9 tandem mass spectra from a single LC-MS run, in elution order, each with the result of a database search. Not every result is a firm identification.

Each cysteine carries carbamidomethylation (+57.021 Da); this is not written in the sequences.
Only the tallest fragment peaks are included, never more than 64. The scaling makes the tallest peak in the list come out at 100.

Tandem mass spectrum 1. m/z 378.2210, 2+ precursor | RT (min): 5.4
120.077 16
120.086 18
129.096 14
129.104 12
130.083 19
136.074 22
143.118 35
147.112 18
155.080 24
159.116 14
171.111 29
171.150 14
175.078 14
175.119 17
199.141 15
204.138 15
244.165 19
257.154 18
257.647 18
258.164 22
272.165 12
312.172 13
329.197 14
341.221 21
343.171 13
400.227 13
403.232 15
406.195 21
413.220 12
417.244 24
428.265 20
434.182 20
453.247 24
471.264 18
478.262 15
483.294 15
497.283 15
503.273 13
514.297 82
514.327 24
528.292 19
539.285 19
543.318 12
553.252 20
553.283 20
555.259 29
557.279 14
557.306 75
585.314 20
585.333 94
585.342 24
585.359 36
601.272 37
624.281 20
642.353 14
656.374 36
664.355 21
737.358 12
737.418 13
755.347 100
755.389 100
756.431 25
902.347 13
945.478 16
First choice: VVEVGPR, 0.85
Interpreted peaks: 557.306 is y(5), 656.374 is y(6), 428.265 is y(4), 539.285 is y(5)-18, 175.119 is y(1), 199.141 is b(2), 171.150 is a(2), 329.197 is y(3), 312.172 is y(3)-17

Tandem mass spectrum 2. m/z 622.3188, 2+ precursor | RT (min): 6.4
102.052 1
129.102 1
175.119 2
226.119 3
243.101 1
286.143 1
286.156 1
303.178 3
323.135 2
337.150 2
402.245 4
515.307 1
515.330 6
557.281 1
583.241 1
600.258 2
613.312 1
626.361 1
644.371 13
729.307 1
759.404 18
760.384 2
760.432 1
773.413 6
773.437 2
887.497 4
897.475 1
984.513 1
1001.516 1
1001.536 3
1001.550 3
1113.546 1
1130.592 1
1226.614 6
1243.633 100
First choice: [+42.0106]-AENKDELVQR, 0.99
Interpreted peaks: 1243.633 is parent, 759.404 is y(6), 644.371 is y(5), 515.330 is y(4), 887.497 is y(7), 402.245 is y(3), 303.178 is y(2), 1001.536 is y(8), 600.258 is b(5), 175.119 is y(1), 984.513 is y(8)-17, 1130.592 is y(9), 1113.546 is y(9)-17, 243.101 is b(2), 286.156 is y(2)-17, 583.241 is b(5)-17, 729.307 is b(6), 626.361 is y(5)-18, 613.312 is parent-18^2+, 557.281 is y(9)-17^2+

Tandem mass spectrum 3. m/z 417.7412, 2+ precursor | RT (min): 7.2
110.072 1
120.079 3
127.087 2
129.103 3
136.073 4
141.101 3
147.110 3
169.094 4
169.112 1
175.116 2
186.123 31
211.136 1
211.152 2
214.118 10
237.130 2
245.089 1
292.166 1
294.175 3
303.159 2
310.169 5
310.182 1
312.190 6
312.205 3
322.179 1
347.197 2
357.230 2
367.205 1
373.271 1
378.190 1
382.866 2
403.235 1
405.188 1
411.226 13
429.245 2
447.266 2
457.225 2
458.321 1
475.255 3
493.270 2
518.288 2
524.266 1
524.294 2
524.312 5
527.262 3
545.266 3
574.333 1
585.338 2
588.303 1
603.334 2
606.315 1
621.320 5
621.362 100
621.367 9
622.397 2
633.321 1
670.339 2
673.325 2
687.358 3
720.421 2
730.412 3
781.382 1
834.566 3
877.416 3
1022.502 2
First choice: NVPITYK, 0.80
Interpreted peaks: 621.362 is y(5), 186.123 is a(2), 411.226 is y(3), 214.118 is b(2), 312.190 is int. PIT, 524.312 is y(4), 136.073 is imm. Y, 147.110 is y(1), 129.103 is y(1)-18, 475.255 is int. PITY, 720.421 is y(6), 292.166 is y(2)-18

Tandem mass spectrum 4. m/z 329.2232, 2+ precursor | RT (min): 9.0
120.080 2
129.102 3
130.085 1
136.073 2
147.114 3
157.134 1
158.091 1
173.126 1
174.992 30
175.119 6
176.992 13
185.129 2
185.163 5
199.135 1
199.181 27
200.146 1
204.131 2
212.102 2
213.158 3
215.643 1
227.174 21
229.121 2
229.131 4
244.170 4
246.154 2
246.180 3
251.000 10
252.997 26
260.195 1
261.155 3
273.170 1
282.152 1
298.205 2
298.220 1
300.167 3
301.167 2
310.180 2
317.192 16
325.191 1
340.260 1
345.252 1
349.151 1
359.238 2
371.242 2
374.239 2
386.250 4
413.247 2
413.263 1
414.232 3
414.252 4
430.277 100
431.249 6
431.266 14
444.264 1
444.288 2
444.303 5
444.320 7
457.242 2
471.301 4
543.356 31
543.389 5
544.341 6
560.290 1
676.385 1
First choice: LLGGLGK, 0.85
Interpreted peaks: 199.181 is a(2), 227.174 is b(2), 431.266 is y(5), 544.341 is y(6), 414.232 is y(5)-17, 147.114 is y(1), 129.102 is y(1)-18, 204.131 is y(2), 374.239 is y(4), 130.085 is y(1)-17

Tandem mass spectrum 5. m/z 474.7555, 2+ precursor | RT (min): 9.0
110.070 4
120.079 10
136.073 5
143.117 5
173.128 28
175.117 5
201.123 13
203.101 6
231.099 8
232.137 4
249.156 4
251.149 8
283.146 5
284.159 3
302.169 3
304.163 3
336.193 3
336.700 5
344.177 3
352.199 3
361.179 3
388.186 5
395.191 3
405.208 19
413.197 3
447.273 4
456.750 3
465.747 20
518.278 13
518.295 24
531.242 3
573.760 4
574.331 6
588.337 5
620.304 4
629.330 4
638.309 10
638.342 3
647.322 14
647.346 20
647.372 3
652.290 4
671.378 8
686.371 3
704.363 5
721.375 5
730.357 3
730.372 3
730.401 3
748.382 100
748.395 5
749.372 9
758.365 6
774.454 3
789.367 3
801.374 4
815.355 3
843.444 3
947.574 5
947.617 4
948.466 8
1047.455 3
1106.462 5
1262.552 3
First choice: SLTELTER, 0.95
Interpreted peaks: 748.382 is y(6), 173.128 is a(2), 518.295 is y(4), 647.346 is y(5), 465.747 is parent-18^2+, 405.208 is y(3), 201.123 is b(2), 231.099 is int. TE, 203.101 is int. TE-28, 175.117 is y(1), 388.186 is y(3)-17, 629.330 is y(5)-18, 730.372 is y(6)-18, 302.169 is b(3), 304.163 is y(2), 413.197 is b(4)-18, 284.159 is b(3)-18, 843.444 is y(7)-18

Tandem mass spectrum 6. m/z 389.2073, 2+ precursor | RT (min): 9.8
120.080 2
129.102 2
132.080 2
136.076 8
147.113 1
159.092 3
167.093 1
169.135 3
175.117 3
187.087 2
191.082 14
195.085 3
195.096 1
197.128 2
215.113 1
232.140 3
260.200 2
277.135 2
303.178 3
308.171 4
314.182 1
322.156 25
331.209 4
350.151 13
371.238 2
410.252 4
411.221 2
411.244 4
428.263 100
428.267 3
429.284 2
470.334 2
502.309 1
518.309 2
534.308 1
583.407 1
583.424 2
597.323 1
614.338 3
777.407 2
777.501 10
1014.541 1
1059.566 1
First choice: unassigned

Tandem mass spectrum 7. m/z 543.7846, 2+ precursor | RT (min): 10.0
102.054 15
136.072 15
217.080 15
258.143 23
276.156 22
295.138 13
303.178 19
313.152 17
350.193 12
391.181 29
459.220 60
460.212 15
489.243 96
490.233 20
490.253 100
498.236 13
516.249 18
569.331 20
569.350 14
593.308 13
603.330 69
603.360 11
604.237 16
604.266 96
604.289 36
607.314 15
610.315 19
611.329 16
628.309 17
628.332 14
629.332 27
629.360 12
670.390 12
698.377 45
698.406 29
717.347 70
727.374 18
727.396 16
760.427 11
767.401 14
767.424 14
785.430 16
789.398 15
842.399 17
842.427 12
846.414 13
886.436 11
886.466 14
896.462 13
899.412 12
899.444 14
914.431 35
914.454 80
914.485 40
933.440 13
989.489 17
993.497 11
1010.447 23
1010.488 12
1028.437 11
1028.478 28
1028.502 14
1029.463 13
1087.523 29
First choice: unknown

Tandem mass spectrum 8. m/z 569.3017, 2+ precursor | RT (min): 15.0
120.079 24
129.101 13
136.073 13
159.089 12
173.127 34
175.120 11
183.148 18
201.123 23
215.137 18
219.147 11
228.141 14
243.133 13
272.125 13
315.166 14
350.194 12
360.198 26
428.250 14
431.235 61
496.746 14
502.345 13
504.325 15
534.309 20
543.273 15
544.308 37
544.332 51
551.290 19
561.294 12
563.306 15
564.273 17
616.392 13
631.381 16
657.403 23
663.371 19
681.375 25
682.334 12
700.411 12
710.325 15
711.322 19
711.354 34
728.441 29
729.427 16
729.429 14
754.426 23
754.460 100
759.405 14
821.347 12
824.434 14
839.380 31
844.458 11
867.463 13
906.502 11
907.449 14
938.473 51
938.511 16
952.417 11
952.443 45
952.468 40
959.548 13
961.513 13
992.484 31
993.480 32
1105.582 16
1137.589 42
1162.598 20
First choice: no peptide assigned

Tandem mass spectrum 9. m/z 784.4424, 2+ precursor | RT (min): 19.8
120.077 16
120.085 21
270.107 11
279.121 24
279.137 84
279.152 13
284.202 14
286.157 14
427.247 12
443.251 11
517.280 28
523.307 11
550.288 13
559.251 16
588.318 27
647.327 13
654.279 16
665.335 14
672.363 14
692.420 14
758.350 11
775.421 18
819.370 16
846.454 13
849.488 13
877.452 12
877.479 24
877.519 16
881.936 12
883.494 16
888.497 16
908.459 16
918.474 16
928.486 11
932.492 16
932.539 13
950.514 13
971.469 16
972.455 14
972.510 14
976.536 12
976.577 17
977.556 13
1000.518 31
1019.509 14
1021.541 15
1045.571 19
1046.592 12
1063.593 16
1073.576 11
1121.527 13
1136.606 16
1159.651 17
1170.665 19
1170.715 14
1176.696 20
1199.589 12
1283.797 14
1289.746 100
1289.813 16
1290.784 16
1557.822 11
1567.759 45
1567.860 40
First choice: no peptide assigned

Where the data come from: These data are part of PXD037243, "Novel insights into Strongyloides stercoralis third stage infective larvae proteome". The sample was sourced from Strongyloides stercoralis. Cleaved with trypsin. Recorded on TripleTOF 5600.